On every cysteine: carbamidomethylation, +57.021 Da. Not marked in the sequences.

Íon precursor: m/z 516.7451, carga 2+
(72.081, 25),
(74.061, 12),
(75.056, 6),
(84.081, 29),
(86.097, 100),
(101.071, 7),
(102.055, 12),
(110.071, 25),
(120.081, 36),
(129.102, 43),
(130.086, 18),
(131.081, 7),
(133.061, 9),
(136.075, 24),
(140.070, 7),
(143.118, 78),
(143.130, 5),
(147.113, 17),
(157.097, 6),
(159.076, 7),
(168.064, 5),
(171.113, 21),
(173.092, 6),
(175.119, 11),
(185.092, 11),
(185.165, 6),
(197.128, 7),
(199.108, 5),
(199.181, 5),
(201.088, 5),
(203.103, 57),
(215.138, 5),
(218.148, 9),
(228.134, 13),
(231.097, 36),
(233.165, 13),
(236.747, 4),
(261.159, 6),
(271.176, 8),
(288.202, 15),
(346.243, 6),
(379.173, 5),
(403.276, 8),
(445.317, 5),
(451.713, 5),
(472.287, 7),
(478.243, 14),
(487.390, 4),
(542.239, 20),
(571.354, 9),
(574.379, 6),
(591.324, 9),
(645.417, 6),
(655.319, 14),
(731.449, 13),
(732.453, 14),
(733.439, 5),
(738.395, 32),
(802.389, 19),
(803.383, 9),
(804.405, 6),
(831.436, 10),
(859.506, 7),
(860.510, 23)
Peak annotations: immonium L/I = 86.097, a2 = 203.103, immonium F = 120.081, b2 = 231.097, y6-CH4SO = 738.395, immonium Y = 136.075, y4 = 542.239, y6 = 802.389, y4-CH4SO = 478.243, y5 = 655.319, a1 = 74.061, immonium E = 102.055, y1 = 175.119, y5-CH4SO = 591.324, y3 = 379.173
First choice: TEFLYM[Oxidation]GR
Match confidence: 99%
Calculated monoisotopic mass: 1031.4746 Da; Precursor mass error: +1.0 ppm; Matched intensity: 41%; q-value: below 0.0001; Residues the ladder does not order: T1-E2, M6-G7

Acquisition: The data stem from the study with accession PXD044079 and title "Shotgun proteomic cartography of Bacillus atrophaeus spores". The biological material was derived from Bacillus atrophaeus ATCC 9372. The sample: strain: ATCC 9372; material: spores; extract: SDS-PAGE single band, trypsin digest. The protein sample was treated with trypsin for digestion. MS/MS acquired on Q Exactive HF.